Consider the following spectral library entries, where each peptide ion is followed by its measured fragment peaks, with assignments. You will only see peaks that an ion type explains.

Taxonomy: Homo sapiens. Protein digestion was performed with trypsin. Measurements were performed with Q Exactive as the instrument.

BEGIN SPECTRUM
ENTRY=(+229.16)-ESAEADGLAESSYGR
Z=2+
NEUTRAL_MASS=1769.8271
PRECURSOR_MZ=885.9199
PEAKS
{112.087, 16%} R-NH3 immonium
{136.075, 27%} Y immonium
{158.092, 33%} y1-NH3
{175.118, 79%} y1
{215.114, 11%} y2-NH3
{230.170, 100%} tag ion
{316.113, 11%} EAD internal
{331.217, 29%} a1
{359.212, 34%} b1
{378.177, 11%} y3-NH3
{418.249, 12%} a2
{446.243, 23%} b2
{489.286, 14%} a3
{517.281, 16%} b3
{569.265, 37%} y5
{646.323, 38%} b4
{717.362, 11%} b5
{832.384, 41%} b6
{889.408, 49%} b7
{939.450, 100%} y9
{974.498, 12%} a8
{1002.493, 20%} b8
{1073.529, 11%} b9
{1412.625, 13%} y14
END SPECTRUM
Match confidence: 99%

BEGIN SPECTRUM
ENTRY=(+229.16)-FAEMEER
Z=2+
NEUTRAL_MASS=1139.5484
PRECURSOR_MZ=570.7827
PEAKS
{112.086, 16%} R-NH3 immonium
{120.081, 17%} F immonium
{158.092, 20%} y1-NH3
{175.118, 88%} y1
{230.169, 97%} tag ion
{287.134, 18%} y2-NH3
{304.160, 52%} y2
{349.243, 12%} a1
{377.237, 28%} b1
{420.280, 10%} a2
{448.274, 28%} b2
{549.322, 22%} a3
{564.243, 17%} y4
{577.316, 100%} b3
{680.363, 12%} a4
{708.357, 35%} b4
{764.323, 11%} y6
{809.404, 16%} a5
{837.398, 18%} b5
END SPECTRUM
Match confidence: 99%

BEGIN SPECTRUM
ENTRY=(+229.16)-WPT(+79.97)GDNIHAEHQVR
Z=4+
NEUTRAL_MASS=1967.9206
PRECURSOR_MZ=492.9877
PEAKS
{110.071, 100%} H immonium
{112.087, 6%} R-NH3 immonium
{158.092, 8%} y1-NH3
{175.119, 35%} y1
{181.108, 4%} HA-CO internal
{209.103, 9%} HA internal
{230.077, 4%} DN internal
{230.170, 79%} tag ion
{266.125, 5%} HQ internal
{270.156, 7%} y4²⁺
{274.187, 7%} y2
{320.135, 5%} HAE-H2O internal
{338.146, 5%} HAE internal
{385.218, 5%} y3-NH3
{388.254, 22%} a1
{402.246, 14%} y3
{416.249, 61%} b1
{438.725, 13%} y7²⁺
{466.205, 5%} AEHQ internal
{488.733, 3%} p-NH3⁴⁺
{539.304, 23%} y4
{650.338, 4%} y5-H2O
{668.346, 16%} y5
{739.383, 37%} y6
{768.385, 9%} b5-H3PO4
{876.441, 19%} y7
{882.429, 18%} b6-H3PO4
{995.517, 4%} b7-H3PO4
END SPECTRUM
Match confidence: 99%

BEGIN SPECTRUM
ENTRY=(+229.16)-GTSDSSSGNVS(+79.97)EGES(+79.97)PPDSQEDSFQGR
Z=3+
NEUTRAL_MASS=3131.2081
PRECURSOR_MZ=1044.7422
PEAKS
{112.086, 16%} R-NH3 immonium
{158.092, 16%} y1-NH3
{175.118, 100%} y1
{230.170, 42%} tag ion
{232.139, 31%} y2
{360.198, 17%} y3
{576.285, 12%} y5-H2O
{590.296, 64%} b4
{594.298, 40%} y5
{677.329, 15%} b5
{681.795, 15%} y12²⁺
{682.296, 17%} y12²⁺ isotope
{709.323, 13%} y6
{764.359, 20%} b6
{838.369, 17%} y7
{908.412, 18%} b8
{1022.457, 31%} b9
{1053.450, 26%} y9
{1265.524, 21%} y11
END SPECTRUM
Match confidence: 99%